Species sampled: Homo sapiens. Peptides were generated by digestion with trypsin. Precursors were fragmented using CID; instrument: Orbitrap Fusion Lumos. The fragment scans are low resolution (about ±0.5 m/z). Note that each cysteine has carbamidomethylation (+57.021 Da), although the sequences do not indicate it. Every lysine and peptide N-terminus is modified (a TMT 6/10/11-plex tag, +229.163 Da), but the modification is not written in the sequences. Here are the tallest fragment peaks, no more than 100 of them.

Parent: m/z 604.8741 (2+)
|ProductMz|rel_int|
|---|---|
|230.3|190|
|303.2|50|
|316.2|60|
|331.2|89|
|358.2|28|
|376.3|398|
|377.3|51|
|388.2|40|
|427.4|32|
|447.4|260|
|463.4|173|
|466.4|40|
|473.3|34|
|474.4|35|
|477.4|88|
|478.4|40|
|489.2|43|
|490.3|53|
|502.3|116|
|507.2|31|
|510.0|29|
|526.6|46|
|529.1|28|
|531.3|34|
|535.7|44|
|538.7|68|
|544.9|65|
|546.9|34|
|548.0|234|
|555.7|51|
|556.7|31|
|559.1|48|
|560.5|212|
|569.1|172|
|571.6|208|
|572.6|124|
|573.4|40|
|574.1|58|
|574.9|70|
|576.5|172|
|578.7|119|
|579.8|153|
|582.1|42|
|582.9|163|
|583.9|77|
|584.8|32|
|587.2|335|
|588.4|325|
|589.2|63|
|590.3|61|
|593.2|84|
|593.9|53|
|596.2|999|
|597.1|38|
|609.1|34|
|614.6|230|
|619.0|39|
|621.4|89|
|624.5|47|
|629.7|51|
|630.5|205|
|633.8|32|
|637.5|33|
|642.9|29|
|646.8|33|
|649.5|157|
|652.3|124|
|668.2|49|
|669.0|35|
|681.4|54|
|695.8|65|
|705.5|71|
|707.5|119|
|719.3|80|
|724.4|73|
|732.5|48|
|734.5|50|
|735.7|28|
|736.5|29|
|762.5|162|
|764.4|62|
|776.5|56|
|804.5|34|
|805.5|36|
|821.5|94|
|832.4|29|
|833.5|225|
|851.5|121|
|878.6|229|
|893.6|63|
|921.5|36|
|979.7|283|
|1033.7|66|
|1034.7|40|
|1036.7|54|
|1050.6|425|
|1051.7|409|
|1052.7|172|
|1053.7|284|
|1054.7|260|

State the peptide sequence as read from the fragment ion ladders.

With a charge of 2+, the precursor at m/z 604.8741 amounts to 1207.734 Da as a neutral molecule.

y series, read from the C-terminus, starting from water plus a proton (19.018):
y1 376.3: +357.3 = K(+229.16)
y2 447.4: +71.1 = A
y3 560.5: +113.1 = L/I
y4 707.5: +147.0 = F
y5 821.5: +114.0 = N
y6 878.6: +57.1 = G
Subtract the last y ion from the whole peptide (MH+): 330.1 = T with the terminal +229.16

b series, read from the N-terminus, starting from a proton (1.007):
b1 331.2: +330.2 = T with the terminal +229.16
b2 388.2: +57.0 = G
b3 502.3: +114.1 = N
b4 649.5: +147.2 = F
b5 762.5: +113.0 = L/I
b6 833.5: +71.0 = A
Gap between the last b ion and the whole peptide (MH+, less water): 357.2 = K(+229.16)

Assigned peptide TGNFLAK, theoretical mass 1207.733 Da. The ladders do not distinguish L from I.

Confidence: 99%
Fragment ions: y1+ 376.3 | y2+ 447.4 | y3+ 560.5 | y4+ 707.5 | y5+ 821.5 | y6+ 878.6 | b1+ 331.2 | b2+ 388.2 | b3+ 502.3 | b4+ 649.5 | b5+ 762.5 | b6+ 833.5 | y5-NH3+ 804.5 | a1+ 303.2 | a3+ 474.4 | a4+ 621.4 | prec-H2O++ 596.2 | y1+ 13C 377.3